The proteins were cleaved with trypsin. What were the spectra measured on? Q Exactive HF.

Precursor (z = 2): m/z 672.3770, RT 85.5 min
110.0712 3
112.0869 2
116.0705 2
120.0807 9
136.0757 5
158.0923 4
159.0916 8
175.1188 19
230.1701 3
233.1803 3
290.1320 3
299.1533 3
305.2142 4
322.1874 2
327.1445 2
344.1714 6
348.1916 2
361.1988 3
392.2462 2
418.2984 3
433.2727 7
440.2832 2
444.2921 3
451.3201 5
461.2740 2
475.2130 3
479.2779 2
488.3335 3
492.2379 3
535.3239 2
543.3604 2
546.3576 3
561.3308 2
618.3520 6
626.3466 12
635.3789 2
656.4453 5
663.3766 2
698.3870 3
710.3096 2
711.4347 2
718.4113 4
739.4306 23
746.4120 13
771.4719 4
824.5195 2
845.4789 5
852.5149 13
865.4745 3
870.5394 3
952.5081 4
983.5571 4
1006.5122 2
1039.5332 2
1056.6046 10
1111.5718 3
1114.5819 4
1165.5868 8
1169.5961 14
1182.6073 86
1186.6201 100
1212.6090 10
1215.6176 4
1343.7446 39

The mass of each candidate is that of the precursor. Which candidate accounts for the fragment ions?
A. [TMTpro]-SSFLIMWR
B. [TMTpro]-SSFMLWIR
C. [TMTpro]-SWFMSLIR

A, [TMTpro]-SSFLIMWR. Matched b and y ions per candidate: 12 for A, 7 for B and 3 for C.

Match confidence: near certain
Fragment assignments:
m/z 112.0869: Imm-R-17
m/z 120.0807: Imm-F
m/z 158.0923: y(1)-17
m/z 159.0916: Imm-W
m/z 175.1188: y(1)
m/z 305.2142: tag ion
m/z 344.1714: y(2)-17
m/z 348.1916: int(SFL)
m/z 361.1988: y(2)
m/z 392.2462: b(1)
m/z 461.2740: int(SFLI)
m/z 475.2130: y(3)-17
m/z 479.2779: b(2)
m/z 492.2379: y(3)
m/z 626.3466: b(3)
m/z 663.3766: parent-18(2+)
m/z 711.4347: a(4)
m/z 718.4113: y(5)
m/z 739.4306: b(4)
m/z 824.5195: a(5)
m/z 852.5149: b(5)
m/z 865.4745: y(6)
m/z 952.5081: y(7)
m/z 983.5571: b(6)
m/z 1343.7446: parent
Another precursor seems to contribute: [TMTpro]-QQGQVLGEVDLVGIVR [z=3] - y(4) 444.2921, y(5) 543.3604, b(2) 561.3308, b(3) 618.3520, y(6) 656.4453, b(4) 746.4120, y(7) 771.4719, b(5) 845.4789, y(8) 870.5394, y(10) 1056.6046